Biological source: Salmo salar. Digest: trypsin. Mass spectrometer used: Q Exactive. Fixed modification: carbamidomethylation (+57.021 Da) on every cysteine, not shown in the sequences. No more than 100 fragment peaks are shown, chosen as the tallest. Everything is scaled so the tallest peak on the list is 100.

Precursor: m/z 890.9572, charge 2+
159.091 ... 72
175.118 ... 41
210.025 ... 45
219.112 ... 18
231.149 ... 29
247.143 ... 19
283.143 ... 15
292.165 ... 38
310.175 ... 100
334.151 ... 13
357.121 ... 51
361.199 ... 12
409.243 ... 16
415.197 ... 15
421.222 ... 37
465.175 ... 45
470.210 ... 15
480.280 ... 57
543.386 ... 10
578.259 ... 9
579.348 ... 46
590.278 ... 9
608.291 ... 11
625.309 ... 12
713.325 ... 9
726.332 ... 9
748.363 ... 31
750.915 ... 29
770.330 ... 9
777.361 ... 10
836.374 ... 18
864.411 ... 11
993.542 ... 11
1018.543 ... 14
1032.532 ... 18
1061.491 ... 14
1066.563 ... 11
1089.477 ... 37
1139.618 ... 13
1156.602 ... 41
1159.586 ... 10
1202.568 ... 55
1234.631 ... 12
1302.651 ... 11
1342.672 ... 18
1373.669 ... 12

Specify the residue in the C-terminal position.
Lysine (K)

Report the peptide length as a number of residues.
13 residues in total.

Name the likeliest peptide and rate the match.
KYFWYDWIVAVYK
ID confidence: 0.99

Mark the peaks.
* 159.091 = imm. W
* 292.165 = b2
* 310.175 = y2
* 334.151 = FW internal
* 409.243 = y3
* 415.197 = DWI internal
* 421.222 = b3-H2O
* 465.175 = WYD internal
* 480.280 = y4
* 578.259 = YDWI internal
* 579.348 = y5
* 608.291 = b4-NH3
* 625.309 = b4
* 993.542 = y8
* 1061.491 = a7
* 1089.477 = b7
* 1156.602 = y9
* 1202.568 = b8
* 1342.672 = y10